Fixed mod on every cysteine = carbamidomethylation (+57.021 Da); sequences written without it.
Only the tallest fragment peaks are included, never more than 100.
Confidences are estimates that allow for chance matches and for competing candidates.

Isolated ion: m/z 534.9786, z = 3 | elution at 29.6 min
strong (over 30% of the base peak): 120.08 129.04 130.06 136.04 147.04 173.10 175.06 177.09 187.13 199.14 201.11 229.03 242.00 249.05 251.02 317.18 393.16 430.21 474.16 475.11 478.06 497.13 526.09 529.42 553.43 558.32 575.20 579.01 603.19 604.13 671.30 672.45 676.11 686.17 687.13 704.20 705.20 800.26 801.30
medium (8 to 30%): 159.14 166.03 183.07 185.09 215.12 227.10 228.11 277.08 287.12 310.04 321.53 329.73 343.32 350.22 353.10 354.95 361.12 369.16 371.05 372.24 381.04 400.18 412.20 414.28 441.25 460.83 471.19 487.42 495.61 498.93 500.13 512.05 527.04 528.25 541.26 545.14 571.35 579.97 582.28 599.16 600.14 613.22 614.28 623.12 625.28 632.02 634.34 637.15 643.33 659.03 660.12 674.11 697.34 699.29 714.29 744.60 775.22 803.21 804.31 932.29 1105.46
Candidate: RGFLETVELQIGLK [almost certain]
Modifications: none
Formula: C73H123N19O21
Monoisotopic mass: 1601.9141 Da
Precursor error: -0.1 ppm
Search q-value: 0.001
Protein match: Large ribosomal subunit protein uL1 (RpL10Ab, Q9VTP4)
Residues: 26-39
Organism: Drosophila melanogaster
Order not shown by the fragments: R1-F3, G12-L13
Annotated peaks:
ion	m/z
y1 +K	147.04
y3 +GL	317.18
y3^2	159.14
y4 +I	430.21
y5 +Q	558.32
y6 +L	671.30
y7 +E	800.26
b3 +RGF	361.12
b4 +L	474.16
b5 +E	603.19
b6 +T	704.20
b8 +VE	932.29
y4-H2O	412.20
y5-NH3	541.26
a1 or y1-H2O	129.04
immonium F	120.08
b6 iso1	705.20
y7 iso1	801.30

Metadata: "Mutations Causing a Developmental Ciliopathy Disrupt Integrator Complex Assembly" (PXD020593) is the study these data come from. Organisms in this study: Drosophila melanogaster and Homo sapiens. Sample details: strain: S2. The peptides result from digestion with trypsin. MS used: Orbitrap Fusion. The fragment scans are low resolution (about ±0.5 m/z).